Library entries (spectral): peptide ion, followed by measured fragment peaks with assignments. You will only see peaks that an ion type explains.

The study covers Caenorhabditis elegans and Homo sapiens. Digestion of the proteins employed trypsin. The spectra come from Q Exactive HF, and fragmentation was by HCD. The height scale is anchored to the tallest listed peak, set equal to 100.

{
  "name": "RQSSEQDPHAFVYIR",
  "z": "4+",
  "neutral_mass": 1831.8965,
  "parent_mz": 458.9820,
  "data": [[136.076, 100, "immonium Y"], [157.109, 22, "y1-H2O"], [158.093, 17, "y1-NH3"], [175.119, 85, "y1"], [257.171, 16, "a2"], [285.167, 49, "b2"], [288.203, 30, "y2"], [306.156, 18, "int PHA"], [344.203, 19, "a3"], [354.188, 34, "b3-H2O"], [372.198, 42, "b3"], [441.220, 38, "b4-H2O"], [451.266, 44, "y3"], [453.255, 67, "y7++"], [501.780, 57, "y8++"], [550.339, 22, "y4"], [588.278, 30, "b5"], [697.403, 62, "y5"], [768.442, 93, "y6"], [905.504, 19, "y7"], [1002.550, 23, "y8"]]
}
P(correct): 99%

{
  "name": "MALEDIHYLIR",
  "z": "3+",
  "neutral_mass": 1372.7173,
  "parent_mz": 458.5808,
  "data": [[102.055, 30, "immonium E"], [104.053, 100, "immonium M"], [110.072, 79, "immonium H"], [136.076, 41, "immonium Y"], [175.091, 56, "a2"], [175.119, 61, "y1"], [203.085, 27, "b2"], [288.203, 18, "y2"], [351.208, 50, "y5++"], [358.160, 25, "int LED"], [401.285, 27, "y3"], [407.751, 14, "y6++"], [520.783, 11, "y8-H2O++"], [564.350, 62, "y4"], [586.330, 23, "y9++"], [701.405, 40, "y5"], [814.493, 13, "y6"], [929.520, 25, "y7"], [1058.564, 23, "y8"]]
}
P(correct): 99%

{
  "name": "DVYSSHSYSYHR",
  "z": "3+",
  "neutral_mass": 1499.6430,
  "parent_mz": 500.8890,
  "data": [[110.072, 25, "immonium H"], [136.076, 36, "immonium Y"], [158.093, 3, "y1-NH3"], [175.119, 23, "y1"], [187.108, 100, "a2"], [215.103, 10, "b2"], [225.099, 10, "int SH"], [294.118, 2, "int SSH-H2O"], [295.153, 2, "y2-NH3"], [312.129, 4, "int SSH"], [312.177, 3, "y2"], [466.213, 8, "y7-H2O++"], [475.218, 17, "y7++"], [509.728, 3, "y8-H2O++"], [518.732, 6, "y8++"], [553.242, 4, "y9-H2O++"], [634.774, 5, "y10-H2O++"], [643.781, 12, "y10++"], [725.338, 12, "y5"], [794.356, 2, "y6-H2O"], [812.370, 30, "y6"], [949.428, 4, "y7"], [1036.457, 3, "y8"]]
}
P(correct): 99%

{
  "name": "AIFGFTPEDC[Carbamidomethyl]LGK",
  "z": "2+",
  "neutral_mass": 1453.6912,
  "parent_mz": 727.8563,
  "data": [[102.055, 5, "immonium E"], [120.081, 100, "immonium F"], [129.102, 14, "y1-H2O"], [130.087, 7, "y1-NH3"], [147.113, 14, "y1"], [157.134, 38, "a2"], [185.129, 22, "b2"], [187.108, 8, "y2-NH3"], [204.134, 5, "y2"], [342.131, 7, "int PED"], [352.166, 6, "int FGF"], [409.690, 7, "y7++"], [477.247, 8, "y4"], [502.160, 4, "int PEDC[Carbamidomethyl]"], [592.275, 7, "y5"], [615.245, 4, "int PEDC[Carbamidomethyl]L"], [818.374, 42, "y7"], [919.426, 12, "y8"], [1123.514, 11, "y10"], [1270.569, 6, "y11"]]
}
P(correct): 99%